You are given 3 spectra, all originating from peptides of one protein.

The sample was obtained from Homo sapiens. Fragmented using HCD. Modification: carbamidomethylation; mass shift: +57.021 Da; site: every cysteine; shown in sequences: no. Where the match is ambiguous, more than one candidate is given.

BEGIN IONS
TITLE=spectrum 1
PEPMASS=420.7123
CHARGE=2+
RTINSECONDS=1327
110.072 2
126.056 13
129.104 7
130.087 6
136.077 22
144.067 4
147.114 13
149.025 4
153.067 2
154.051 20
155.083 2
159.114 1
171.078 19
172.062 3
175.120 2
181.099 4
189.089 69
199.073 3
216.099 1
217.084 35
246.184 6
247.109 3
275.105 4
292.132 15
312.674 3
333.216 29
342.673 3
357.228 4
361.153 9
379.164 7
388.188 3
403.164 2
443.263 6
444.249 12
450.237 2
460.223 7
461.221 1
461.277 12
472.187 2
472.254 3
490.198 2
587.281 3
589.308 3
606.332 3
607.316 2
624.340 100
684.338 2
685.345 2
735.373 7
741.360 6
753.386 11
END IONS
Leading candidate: SEYQSVK
Certainty: 0.99
Not ruled out: n/a
Matched peaks:
y1-H2O: 129.10
y1-NH3: 130.09
immonium Y: 136.08
y1: 147.11
a2: 189.09
b2-H2O: 199.07
int(QS): 216.10
b2: 217.08
y2: 246.18
int(YQ): 292.13
y5++: 312.67
y3: 333.22
int(YQS-H2O): 361.15
int(YQS): 379.16
y4-H2O: 443.26
y4-NH3: 444.25
y4: 461.28
b4-H2O: 490.20
y5-H2O: 606.33
y5-NH3: 607.32
y5: 624.34
y6-H2O: 735.37
y6: 753.39

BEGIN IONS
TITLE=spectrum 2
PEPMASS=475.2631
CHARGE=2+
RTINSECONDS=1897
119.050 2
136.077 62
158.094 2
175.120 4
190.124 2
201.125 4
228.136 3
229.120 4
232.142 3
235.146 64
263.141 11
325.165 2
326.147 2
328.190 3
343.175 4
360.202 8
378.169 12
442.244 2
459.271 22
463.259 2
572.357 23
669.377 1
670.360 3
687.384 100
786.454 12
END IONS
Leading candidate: YVDIVQGR
Certainty: 0.99
Not ruled out: n/a
Matched peaks:
immonium Y: 136.08
y1-NH3: 158.09
y1: 175.12
int(DI-CO): 201.13
int(VQ): 228.14
int(DI): 229.12
y2: 232.14
a2: 235.15
b2: 263.14
int(VDI): 328.19
y3-NH3: 343.18
y3: 360.20
b3: 378.17
y4-NH3: 442.24
y4: 459.27
y5: 572.36
y6-H2O: 669.38
y6-NH3: 670.36
y6: 687.38
y7: 786.45

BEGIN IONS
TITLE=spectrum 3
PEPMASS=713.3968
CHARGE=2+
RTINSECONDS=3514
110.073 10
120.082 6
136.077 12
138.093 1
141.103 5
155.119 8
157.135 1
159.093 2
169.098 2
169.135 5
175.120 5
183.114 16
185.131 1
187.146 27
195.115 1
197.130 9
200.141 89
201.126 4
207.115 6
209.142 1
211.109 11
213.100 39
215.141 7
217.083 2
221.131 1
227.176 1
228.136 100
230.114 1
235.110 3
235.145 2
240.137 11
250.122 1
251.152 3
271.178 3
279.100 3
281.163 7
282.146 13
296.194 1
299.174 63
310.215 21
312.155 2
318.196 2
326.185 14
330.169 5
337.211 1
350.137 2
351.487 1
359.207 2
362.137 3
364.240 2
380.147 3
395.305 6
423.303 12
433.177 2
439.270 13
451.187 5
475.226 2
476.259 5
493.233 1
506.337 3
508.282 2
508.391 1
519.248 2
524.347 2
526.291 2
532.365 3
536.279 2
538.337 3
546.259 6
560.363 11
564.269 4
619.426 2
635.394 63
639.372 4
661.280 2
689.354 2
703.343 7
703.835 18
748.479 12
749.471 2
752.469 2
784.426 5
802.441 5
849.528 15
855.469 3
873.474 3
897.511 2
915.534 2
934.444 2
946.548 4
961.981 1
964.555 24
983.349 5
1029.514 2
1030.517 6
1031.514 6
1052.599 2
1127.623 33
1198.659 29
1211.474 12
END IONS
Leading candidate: NLAYDTLPVLIHG
Certainty: 0.99
Not ruled out: n/a
Matched peaks:
immonium H: 110.07
immonium Y: 136.08
int(LA-CO): 157.14
int(PV-CO): 169.14
int(LA): 185.13
int(TL-CO): 187.15
int(PV): 197.13
a2: 200.14
int(AY-CO): 207.12
b2-NH3: 211.11
y2: 213.10
int(TL): 215.14
int(DT): 217.08
int(LI): 227.18
b2: 228.14
int(AY): 235.11
int(IH): 251.15
a3: 271.18
int(YD): 279.10
b3-H2O: 281.16
b3-NH3: 282.15
b3: 299.17
int(LPV): 310.22
y3: 326.19
int(DTL): 330.17
int(AYD): 350.14
int(YDT-H2O): 362.14
int(LIH): 364.24
int(YDT): 380.15
int(LPVL): 423.30
y4: 439.27
int(AYDT): 451.19
int(YDTL): 493.23
y5: 538.34
int(PVLIH): 560.36
y6: 635.39
y7: 748.48
y8: 849.53
y9-H2O: 946.55
y9: 964.56
y10: 1127.62
y11: 1198.66

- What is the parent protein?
  Procollagen-lysine,2-oxoglutarate 5-dioxygenase 1 (PLOD1, Q02809).

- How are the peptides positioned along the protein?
  NLAYDTLPVLIHG (230-242), SEYQSVK (342-348), YVDIVQGR (434-441).

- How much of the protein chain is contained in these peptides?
  Sequence coverage is 4% (28 of 727 residues).